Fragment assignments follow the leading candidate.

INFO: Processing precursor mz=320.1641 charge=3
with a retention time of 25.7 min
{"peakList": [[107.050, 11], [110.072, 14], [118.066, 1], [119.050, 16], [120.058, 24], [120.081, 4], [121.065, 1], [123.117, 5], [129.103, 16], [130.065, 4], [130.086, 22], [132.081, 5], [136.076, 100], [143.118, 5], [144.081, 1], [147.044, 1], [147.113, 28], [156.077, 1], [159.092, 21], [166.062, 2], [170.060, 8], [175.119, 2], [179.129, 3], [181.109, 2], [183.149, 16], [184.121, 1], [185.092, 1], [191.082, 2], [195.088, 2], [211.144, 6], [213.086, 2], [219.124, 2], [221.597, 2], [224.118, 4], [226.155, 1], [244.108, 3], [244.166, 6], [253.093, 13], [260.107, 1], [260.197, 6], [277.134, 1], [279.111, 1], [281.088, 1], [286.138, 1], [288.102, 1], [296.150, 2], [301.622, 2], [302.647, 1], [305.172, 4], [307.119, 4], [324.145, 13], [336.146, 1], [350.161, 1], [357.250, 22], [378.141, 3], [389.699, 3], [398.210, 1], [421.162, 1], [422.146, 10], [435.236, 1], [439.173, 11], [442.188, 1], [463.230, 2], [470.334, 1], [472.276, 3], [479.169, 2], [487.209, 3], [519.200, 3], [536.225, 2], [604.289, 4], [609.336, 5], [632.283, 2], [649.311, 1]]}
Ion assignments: [(147.11, "y1"), (260.20, "y2"), (357.25, "y3"), (179.13, "y3++"), (472.28, "y4"), (609.34, "y5"), (305.17, "y5++"), (398.21, "y6++"), (487.21, "b3"), (244.11, "b3++"), (301.62, "b4++"), (129.10, "y1-H2O"), (130.09, "y1-NH3"), (389.70, "y6-NH3++"), (183.15, "internal-PI-CO"), (185.09, "internal-DP-CO"), (211.14, "internal-PI"), (213.09, "internal-DP"), (253.09, "internal-HD"), (296.15, "internal-WH-CO"), (324.15, "internal-WH"), (439.17, "internal-WHD"), (463.23, "internal-HDPI"), (536.23, "internal-WHDP"), (110.07, "imm(H)"), (136.08, "imm(Y)"), (159.09, "imm(W)")]
Rank 1: YWHDPIK 0.99
Theoretical neutral mass: 957.4709 Da
Precursor mass error: -0.4 ppm
Intensity explained: 67%
From protein: Palmitoyl-protein thioesterase 1 (PPT1, P50897)
Precursor neutral mass: 957.470 Da

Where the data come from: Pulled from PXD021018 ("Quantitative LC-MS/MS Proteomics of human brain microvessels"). Source organism: Homo sapiens. Experimental condition: material: brain microvessels; extract: tryptic peptides (FASP). Digested with trypsin. Fragmentation was carried out by HCD, with Q Exactive HF as the instrument.